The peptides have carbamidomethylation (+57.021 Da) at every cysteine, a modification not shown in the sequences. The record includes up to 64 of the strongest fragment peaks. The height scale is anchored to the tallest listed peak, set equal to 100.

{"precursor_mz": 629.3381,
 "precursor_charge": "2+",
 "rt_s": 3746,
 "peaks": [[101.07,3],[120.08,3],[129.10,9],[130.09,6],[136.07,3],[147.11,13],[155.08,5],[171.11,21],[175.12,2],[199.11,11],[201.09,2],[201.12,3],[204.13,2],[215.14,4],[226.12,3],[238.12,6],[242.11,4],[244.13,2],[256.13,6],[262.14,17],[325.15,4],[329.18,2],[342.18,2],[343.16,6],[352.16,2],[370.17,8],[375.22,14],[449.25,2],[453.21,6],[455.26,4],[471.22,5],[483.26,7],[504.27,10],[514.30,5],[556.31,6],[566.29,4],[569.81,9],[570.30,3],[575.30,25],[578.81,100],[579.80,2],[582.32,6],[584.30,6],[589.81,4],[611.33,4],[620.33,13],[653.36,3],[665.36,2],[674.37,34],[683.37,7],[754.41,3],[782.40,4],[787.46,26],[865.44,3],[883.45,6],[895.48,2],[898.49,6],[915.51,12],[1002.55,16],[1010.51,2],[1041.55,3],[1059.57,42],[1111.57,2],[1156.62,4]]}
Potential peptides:
  TPGSQIVAELDK	firm, 99%
Monoisotopic mass: 1256.6612 Da
Error: +0.3 ppm
Intensity explained: 90%
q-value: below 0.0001
Neutral mass: 1256.662 Da
Marked peaks:
- 147.11: y1
- 262.14: y2
- 375.22: y3
- 504.27: y4
- 575.30: y5
- 674.37: y6
- 787.46: y7
- 915.51: y8
- 1002.55: y9
- 1059.57: y10
- 1156.62: y11
- 578.81: y11^2
- 199.11: b2
- 256.13: b3
- 343.16: b4
- 471.22: b5
- 584.30: b6
- 683.37: b7
- 754.41: b8
- 883.45: b9
- 1111.57: b11
- 129.10: y1-H2O
- 130.09: y1-NH3
- 244.13: y2-H2O
- 898.49: y8-NH3
- 449.25: y8-H2O^2
- 1041.55: y10-H2O
- 569.81: y11-H2O^2
- 570.30: y11-NH3^2
- 238.12: b3-H2O
- 325.15: b4-H2O
- 453.21: b5-H2O
- 566.29: b6-H2O
- 665.36: b7-H2O
- 865.44: b9-H2O
- 171.11: a2
- 556.31: a6
- 620.33: prec-H2O^2
- 155.08: PG internal
- 201.09: AE internal
- 242.11: PGS internal
- 329.18: SQI internal
- 370.17: PGSQ internal
- 483.26: PGSQI internal
- 582.32: PGSQIV internal
- 101.07: Q immonium

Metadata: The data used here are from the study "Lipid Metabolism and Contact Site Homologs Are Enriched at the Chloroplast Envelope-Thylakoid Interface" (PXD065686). Taxon: Lathyrus oleraceus. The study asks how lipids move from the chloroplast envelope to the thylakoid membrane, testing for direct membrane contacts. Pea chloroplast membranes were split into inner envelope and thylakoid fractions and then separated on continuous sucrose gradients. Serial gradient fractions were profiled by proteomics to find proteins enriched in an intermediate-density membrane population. Sample details: material: chloroplast membrane fraction; extract: sucrose gradient membrane fraction, in-gel tryptic digest. Proteins were subjected to digestion with trypsin. Data were collected on Orbitrap Eclipse.